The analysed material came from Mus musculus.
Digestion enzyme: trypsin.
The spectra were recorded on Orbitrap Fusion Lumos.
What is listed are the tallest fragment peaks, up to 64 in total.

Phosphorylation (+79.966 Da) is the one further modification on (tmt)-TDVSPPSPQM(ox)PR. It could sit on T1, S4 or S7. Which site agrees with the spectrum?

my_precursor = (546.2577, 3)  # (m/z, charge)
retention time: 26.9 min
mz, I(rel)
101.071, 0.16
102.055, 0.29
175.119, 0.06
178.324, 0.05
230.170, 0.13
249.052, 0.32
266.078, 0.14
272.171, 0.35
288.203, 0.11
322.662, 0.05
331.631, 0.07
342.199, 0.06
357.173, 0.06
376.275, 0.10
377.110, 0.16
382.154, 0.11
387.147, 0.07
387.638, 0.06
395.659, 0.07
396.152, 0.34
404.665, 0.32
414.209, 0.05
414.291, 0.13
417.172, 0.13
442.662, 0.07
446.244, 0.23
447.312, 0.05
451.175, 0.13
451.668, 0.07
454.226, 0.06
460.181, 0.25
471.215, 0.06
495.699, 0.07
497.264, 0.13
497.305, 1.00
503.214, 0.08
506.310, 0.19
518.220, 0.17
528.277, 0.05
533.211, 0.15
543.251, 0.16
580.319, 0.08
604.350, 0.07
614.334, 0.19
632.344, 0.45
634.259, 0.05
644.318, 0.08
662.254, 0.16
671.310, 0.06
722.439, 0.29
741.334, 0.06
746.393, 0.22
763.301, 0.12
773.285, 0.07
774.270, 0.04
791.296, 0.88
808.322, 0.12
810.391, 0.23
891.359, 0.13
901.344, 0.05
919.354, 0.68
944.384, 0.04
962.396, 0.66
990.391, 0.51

The modified residue is S7: (tmt)-TDVSPPS(ph)PQM(ox)PR. Ion evidence (y8++ at 503.214 and b4 at 632.344) fits S7, not S4. Ion evidence (b2 at 446.244, y8++ at 503.214 and b4 at 632.344) fits S7, not T1.

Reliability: 0.99
Fragment ions: y1 = 175.12; y2 = 272.17; y5 = 644.32; y5++ = 322.66; y8++ = 503.21; b2 = 446.24; b4 = 632.34; y5-CH4SO = 580.32; y6-H3PO4++ = 357.17; y7-H3PO4 = 810.39; y8-H3PO4++ = 454.23; y8-CH4SO++ = 471.22; b4-H2O = 614.33; a4 = 604.35; imm(Q) = 101.07; cleaved tag = 230.17